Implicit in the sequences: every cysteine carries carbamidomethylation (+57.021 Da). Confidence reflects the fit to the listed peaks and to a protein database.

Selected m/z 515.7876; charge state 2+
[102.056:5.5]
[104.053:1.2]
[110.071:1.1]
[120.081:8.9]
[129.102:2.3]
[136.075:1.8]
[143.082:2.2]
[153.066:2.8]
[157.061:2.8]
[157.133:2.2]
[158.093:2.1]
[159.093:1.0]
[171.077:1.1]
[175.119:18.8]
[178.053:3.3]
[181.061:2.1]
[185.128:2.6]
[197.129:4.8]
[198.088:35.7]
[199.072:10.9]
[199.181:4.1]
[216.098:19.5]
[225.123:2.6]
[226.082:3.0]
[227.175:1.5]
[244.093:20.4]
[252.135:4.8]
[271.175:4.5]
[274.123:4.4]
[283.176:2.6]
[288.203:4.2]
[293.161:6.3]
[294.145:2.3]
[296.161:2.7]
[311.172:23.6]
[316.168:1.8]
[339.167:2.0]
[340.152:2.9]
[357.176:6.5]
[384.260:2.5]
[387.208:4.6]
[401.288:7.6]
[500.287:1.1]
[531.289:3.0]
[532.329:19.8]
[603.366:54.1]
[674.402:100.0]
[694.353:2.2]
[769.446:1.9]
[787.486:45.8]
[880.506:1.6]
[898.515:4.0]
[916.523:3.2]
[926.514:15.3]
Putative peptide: NT(+27.99)LAAMLIR (medium) / (+27.99)-NTLAAMLIR (very low)
Source protein: Bifunctional ligase/repressor BirA (birA, P06709)
Location: 236-244
Protein's organism: Escherichia coli
Observed mass: 1029.561 Da
Annotated peaks (top candidate):
y(6)	674.402
y(5)	603.366
y(7)	787.486
b(2)	244.093
y(4)	532.329
a(2)	216.098
y(1)	175.119
y(3)	401.288
b(3)	357.176
int(LAAM)	387.208
y(2)-NH3	271.175
int(AAM)	274.123
y(2)	288.203
int(LI-CO)	199.181
y(8)-H2O	898.515
y(8)	916.523
b(2)-H2O	226.082
b(3)-NH3	340.152
int(LA)	185.128
y(3)-NH3	384.260
int(LA-CO)	157.133
int(AA)	143.082
y(1)-NH3	158.093
b(3)-H2O	339.167
int(AML)	316.168
int(LI)	227.175
immonium M	104.053

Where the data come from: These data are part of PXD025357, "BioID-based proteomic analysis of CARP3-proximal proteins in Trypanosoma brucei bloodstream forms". Sampled organism(s): Trypanosoma brucei. Sample conditions: material: cells; time: bloodstream form. Protease: trypsin. Note that the instrument was Q Exactive. The software merged each recognised isotope cluster into one peak at charge 1.